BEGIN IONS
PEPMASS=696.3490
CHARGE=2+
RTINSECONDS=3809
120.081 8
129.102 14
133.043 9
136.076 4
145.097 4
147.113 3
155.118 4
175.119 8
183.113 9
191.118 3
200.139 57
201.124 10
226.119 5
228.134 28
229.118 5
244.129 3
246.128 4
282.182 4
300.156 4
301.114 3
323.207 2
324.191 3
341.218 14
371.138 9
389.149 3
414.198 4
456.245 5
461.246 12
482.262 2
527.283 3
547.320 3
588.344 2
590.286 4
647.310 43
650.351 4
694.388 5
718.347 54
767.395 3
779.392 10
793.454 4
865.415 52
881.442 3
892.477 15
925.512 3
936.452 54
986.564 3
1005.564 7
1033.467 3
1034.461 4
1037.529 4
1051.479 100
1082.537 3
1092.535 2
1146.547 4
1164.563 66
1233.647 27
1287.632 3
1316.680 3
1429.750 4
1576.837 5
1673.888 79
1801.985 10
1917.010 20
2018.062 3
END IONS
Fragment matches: {"y1": 175.119, "y4": 461.246, "y5": 590.286, "y6": 647.310, "y7": 718.347, "y8": 865.415, "y9": 936.452, "y10": 1051.479, "y11": 1164.563, "b2": 228.134, "b3": 341.218, "b4": 456.245, "b5": 527.283, "b11": 1146.547, "y10-H2O": 1033.467, "y10-NH3": 1034.461, "b3-H2O": 323.207, "b3-NH3": 324.191, "a2": 200.139, "int LD-CO": 201.124, "int LD": 229.118, "int LDA": 300.156, "Imm-F": 120.081}
Rank 1: NLLDAFAGESQAR, 0.99
PTMs: none; Elemental formula: C59H94N18O21; Theoretical neutral mass: 1390.6841 Da; Observed mass: 1390.683 Da; Order not fixed by the main ion series: N1-L2, S10-Q11

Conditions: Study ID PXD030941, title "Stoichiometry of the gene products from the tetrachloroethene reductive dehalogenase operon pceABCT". Digestion of the proteins employed trypsin. The mass spectrometer was Orbitrap Exploris 480.